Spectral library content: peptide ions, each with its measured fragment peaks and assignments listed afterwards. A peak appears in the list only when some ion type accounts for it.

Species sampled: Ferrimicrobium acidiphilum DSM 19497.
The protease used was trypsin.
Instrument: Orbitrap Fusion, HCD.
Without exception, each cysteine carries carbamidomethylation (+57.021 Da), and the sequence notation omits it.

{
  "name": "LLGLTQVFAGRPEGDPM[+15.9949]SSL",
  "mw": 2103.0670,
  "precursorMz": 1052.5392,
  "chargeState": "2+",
  "mass_to_charge": [199.181, 245.094, 284.197, 498.332, 550.256, 725.453, 948.401, 1097.520, 1156.681, 1161.524, 1232.561, 1315.636, 1379.633, 1382.777, 1414.696, 1478.690, 1479.700, 1554.831, 1606.767, 1707.808, 1798.892],
  "int": [19, 12, 34, 14, 52, 12, 34, 17, 82, 71, 48, 49, 100, 16, 24, 34, 35, 67, 34, 23, 13],
  "assignment": ["a2", "int. PM[+15.9949]", "b3", "b5", "y5", "b7", "y9", "y11-CH4SO", "b11", "y11", "y12", "y13-CH4SO", "y13", "b13", "y14-CH4SO", "y14", "y14 iso1", "b15", "y15", "y16", "b17"]
}
Assignment confidence: 0.95

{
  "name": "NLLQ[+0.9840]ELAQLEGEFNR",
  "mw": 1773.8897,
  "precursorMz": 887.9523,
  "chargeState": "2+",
  "mass_to_charge": [200.140, 228.136, 242.151, 341.216, 372.178, 470.263, 599.306, 622.298, 712.386, 751.342, 783.427, 864.422, 911.478, 992.484, 1063.514, 1176.594, 1305.637, 1434.684, 1547.749],
  "int": [36, 30, 16, 34, 27, 24, 23, 55, 28, 64, 25, 45, 22, 61, 100, 36, 50, 75, 28],
  "assignment": ["a2", "b2", "int. QL", "b3", "int. LQ[+0.9840]E", "b4", "b5", "y5", "b6", "y6", "b7", "y7", "b8", "y8", "y9", "y10", "y11", "y12", "y13"]
}
Assignment confidence: 0.99

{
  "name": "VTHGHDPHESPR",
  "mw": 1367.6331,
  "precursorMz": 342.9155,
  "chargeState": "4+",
  "mass_to_charge": [167.093, 175.119, 195.088, 207.125, 235.119, 239.114, 255.145, 272.172, 304.150, 310.115, 313.157, 318.150, 359.203, 361.684, 433.196, 447.174, 470.237, 488.247, 625.308, 722.365],
  "int": [13, 15, 27, 7, 28, 19, 8, 14, 8, 37, 100, 15, 36, 73, 10, 30, 9, 80, 54, 29],
  "assignment": ["int. HG-CO", "y1", "int. HG", "int. PH-CO", "int. PH", "int. TH", "y2-NH3", "y2", "y5-H2O++", "int. GHD", "y5++", "y11++++", "y3", "y6++", "int. THGH", "int. HGHD", "y4-H2O", "y4", "y5", "y6"]
}
Assignment confidence: 0.99

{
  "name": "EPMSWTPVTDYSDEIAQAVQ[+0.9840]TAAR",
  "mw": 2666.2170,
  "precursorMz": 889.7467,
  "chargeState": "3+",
  "mass_to_charge": [200.103, 246.158, 317.193, 418.240, 547.283, 646.356, 714.296, 717.392, 732.307, 828.430, 845.449, 899.474, 916.486, 928.434, 1029.559, 1144.496, 1360.665, 1638.674, 1639.669],
  "int": [8, 9, 11, 19, 42, 65, 17, 60, 32, 9, 69, 9, 100, 17, 14, 27, 11, 20, 32],
  "assignment": ["int. AQ", "y2", "y3", "y4", "y5", "y6", "b6-H2O", "y7", "b6", "y8-NH3", "y8", "y9-NH3", "y9", "b8", "y10", "b10", "y13", "b14", "b14 iso1"]
}
Assignment confidence: 0.99